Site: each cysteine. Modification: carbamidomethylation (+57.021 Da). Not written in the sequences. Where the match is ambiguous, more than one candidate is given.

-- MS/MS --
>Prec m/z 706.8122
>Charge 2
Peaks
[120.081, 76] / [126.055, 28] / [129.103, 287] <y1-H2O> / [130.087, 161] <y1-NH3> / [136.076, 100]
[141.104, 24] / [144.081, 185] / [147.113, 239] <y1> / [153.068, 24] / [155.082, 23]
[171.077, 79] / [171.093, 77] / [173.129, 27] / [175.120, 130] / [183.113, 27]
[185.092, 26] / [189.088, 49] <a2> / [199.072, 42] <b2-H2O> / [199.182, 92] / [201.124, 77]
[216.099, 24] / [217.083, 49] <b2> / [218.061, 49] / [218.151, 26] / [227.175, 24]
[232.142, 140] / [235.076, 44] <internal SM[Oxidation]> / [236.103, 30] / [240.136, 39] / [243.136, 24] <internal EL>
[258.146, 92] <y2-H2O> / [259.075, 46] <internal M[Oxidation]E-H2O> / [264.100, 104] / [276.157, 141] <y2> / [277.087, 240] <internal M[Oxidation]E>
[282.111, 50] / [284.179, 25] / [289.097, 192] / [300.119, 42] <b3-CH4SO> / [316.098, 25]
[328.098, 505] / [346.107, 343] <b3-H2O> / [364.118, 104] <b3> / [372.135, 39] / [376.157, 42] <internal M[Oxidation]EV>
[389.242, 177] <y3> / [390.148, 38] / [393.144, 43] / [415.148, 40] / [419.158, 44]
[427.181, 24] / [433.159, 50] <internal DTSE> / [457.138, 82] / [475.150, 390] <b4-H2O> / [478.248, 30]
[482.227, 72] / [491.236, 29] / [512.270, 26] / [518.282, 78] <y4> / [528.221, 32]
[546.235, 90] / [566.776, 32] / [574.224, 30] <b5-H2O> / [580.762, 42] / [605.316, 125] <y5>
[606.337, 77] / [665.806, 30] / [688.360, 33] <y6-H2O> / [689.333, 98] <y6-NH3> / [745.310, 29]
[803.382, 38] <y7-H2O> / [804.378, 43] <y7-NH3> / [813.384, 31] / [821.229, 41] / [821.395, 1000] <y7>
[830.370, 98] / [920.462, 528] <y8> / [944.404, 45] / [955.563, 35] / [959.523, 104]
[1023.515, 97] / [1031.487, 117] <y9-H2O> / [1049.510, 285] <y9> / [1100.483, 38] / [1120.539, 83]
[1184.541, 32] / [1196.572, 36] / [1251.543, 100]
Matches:
* ESM[Oxidation]EVDTSELEK (confidence 99%)
Mods: oxidation on M3
Chemical formula: C56H93N13O27S
Theoretical neutral mass: 1411.6025 Da
Precursor mass error: +5.2 ppm
Explained intensity: 57%
Bond coverage: 9 of 11
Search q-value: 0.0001
Precursor neutral mass: 1411.610 Da
Order not fixed by the main ion series: E1-S2, D6-T7

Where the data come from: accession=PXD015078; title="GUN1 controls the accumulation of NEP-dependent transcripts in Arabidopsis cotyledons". The sample material stems from Arabidopsis thaliana. Soluble proteins from ground 6 DAS seedlings in HEPES buffer, short SDS-PAGE, in-gel trypsin digestion; nanoLC on a 40 cm C18 column, 60 min gradient, Q Exactive HF DDA (top 30). Recorded for this sample: strain: Col-0; genotype: wild type; material: seedlings (cotyledons); treatment: lincomycin; time: 6 days after sowing; extract: soluble protein fraction. Proteolysis was carried out with trypsin.